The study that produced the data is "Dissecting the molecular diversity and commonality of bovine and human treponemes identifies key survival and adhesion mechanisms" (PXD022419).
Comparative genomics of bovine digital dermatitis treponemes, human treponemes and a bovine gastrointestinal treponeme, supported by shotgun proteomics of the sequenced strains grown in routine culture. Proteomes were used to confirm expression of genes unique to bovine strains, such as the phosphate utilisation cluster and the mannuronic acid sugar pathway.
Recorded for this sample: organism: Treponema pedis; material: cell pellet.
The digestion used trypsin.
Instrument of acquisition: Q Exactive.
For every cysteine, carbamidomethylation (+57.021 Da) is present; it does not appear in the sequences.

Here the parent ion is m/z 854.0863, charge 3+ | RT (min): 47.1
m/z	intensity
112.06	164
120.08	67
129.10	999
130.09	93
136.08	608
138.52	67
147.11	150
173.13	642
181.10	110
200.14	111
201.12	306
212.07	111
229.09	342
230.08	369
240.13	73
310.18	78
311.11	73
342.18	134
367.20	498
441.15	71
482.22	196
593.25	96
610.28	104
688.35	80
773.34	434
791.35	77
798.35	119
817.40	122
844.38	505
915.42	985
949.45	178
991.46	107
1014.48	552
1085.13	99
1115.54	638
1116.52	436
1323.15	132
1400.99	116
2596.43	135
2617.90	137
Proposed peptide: SIKETEESSINNITVAAYQDGYK - very strong, 99%
Precursor mass error: +1.2 ppm; Share of listed intensity explained: 79%; Neutral mass: 2559.237 Da; Residues the ladder does not order: S1-I2, E4-E6, I10-I13
Interpreted peaks: 129.10 y1-H2O, 130.09 y1-NH3, 136.08 immonium Y, 147.11 y1, 173.13 a2, 201.12 b2, 229.09 NN internal, 310.18 y2, 342.18 INN internal, 367.20 y3, 482.22 y4, 593.25 y5-NH3, 610.28 y5, 688.35 b6, 773.34 y6, 817.40 b7, 844.38 y7, 915.42 y8, 991.46 b9, 1014.48 y9, 1115.54 y10, 1116.52 y20 2+